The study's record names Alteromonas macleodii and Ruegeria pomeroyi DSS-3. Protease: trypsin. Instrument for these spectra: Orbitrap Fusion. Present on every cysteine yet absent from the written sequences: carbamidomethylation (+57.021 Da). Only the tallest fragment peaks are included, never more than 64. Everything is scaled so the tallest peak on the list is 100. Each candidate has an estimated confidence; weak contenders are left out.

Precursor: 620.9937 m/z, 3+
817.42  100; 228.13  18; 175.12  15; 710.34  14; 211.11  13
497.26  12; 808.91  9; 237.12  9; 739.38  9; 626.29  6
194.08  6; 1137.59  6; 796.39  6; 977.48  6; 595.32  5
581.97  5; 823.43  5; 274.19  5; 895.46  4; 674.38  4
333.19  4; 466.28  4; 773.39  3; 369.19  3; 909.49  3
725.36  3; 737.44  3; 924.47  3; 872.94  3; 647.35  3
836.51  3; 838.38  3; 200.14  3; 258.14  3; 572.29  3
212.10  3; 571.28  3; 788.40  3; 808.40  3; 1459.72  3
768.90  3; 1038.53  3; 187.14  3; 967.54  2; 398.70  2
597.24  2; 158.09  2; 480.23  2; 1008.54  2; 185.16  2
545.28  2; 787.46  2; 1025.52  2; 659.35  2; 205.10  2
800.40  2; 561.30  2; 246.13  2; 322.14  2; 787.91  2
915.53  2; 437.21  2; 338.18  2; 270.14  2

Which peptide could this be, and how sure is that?
1. VQPNERVEAVLEQGHR - 0.99

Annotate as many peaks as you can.
175.12 (y1), 369.19 (y3), 497.26 (y4), 626.29 (y5), 739.38 (y6), 909.49 (y8), 1038.53 (y9), 1137.59 (y10), 647.35 (y11 2+), 768.90 (y13 2+), 817.42 (y14 2+), 545.28 (y14 3+), 228.13 (b2), 823.43 (b7), 158.09 (y1-NH3), 480.23 (y4-NH3), 808.91 (y14-NH3 2+), 872.94 (y15-NH3 2+), 211.11 (b2-NH3), 200.14 (a2), 212.10 (internal PN), 725.36 (internal PNERVE)